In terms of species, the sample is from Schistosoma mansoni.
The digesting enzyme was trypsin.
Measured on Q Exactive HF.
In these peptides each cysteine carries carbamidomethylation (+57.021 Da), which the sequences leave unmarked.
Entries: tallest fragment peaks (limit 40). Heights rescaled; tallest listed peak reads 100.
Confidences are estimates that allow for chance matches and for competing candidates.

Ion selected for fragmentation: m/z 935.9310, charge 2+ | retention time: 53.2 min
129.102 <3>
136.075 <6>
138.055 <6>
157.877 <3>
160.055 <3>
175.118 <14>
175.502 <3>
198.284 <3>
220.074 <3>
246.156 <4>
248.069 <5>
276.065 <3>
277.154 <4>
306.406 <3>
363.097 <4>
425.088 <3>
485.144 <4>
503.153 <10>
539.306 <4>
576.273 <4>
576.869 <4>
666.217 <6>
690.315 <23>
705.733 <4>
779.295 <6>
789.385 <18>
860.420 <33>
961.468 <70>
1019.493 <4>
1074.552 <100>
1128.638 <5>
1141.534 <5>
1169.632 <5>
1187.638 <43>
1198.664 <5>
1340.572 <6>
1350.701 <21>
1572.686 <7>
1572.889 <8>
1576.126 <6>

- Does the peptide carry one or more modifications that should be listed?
  No, none.

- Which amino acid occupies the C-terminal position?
  R = arginine.

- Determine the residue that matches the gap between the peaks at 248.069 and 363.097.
  The observed gap, 115.028, agrees with the residue mass of aspartate (D), 115.027.

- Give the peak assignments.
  [(175.118, "y_1+ +R"), (246.156, "y_2+ +A"), (576.273, "y_6+"), (690.315, "y_7+ +N"), (789.385, "y_8+ +V"), (860.420, "y_9+ +A"), (961.468, "y_10+ +T"), (1074.552, "y_11+ +L"), (1187.638, "y_12+ +I"), (1350.701, "y_13+ +Y"), (248.069, "b_2+ +SC"), (363.097, "b_3+ +D"), (1169.632, "y_12-H2O+"), (503.153, "b_5-H2O+"), (666.217, "b_6-H2O+"), (779.295, "b_7-H2O+"), (220.074, "a_2+"), (276.065, "internal CD"), (277.154, "internal YI"), (136.075, "immonium Y")]

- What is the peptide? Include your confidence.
  SCDGTYILTAVNSGGEAR, probability 99%

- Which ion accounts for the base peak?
  m/z 1074.552: y_11+, the last 11 residues (LTAVNSGGEAR), charge 1+.